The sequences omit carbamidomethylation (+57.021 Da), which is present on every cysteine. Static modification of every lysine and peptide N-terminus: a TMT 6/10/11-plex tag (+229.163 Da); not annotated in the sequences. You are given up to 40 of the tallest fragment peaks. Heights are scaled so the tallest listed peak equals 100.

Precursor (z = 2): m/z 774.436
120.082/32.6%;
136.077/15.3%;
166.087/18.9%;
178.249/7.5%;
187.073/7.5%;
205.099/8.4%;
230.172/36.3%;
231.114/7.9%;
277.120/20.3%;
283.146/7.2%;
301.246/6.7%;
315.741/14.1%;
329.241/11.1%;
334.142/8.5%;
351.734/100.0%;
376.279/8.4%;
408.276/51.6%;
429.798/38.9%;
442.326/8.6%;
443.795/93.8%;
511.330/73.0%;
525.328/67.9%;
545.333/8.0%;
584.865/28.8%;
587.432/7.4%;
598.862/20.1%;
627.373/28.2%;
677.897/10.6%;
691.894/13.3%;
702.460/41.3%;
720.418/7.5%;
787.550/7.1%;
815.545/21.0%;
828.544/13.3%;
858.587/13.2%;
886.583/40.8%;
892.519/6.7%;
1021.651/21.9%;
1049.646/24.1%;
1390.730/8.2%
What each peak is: 166.087 = y1 +F; 587.432 = b1 +K; 702.460 = b2 +D; 815.545 = b3 +L; 886.583 = b4 +A; 443.795 = b4++; 1049.646 = b5 +Y; 525.328 = b5++; 598.862 = b6++ +F; 627.373 = b7++ +G; 691.894 = b8++ +E; 277.120 = y2-H2O; 334.142 = y3-H2O; 787.550 = a3; 858.587 = a4; 1021.651 = a5; 187.073 = internal GE; 205.099 = internal FG; 120.082 = Imm-F; 136.077 = Imm-Y; 230.172 = whole tag
Candidate: KDLAYFGEF
Confidence: 99%
Calculated mass: 1546.8437 Da | Taxon: Desulfitobacterium hafniense | Measured neutral mass: 1546.857 Da | Specificity: one end was not made by the enzyme

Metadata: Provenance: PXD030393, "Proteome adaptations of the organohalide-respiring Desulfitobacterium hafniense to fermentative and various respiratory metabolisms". Organism(s): Desulfitobacterium hafniense DCB-2. The protein sample was treated with trypsin for digestion. MS/MS on Orbitrap Fusion Lumos, fragmentation by HCD.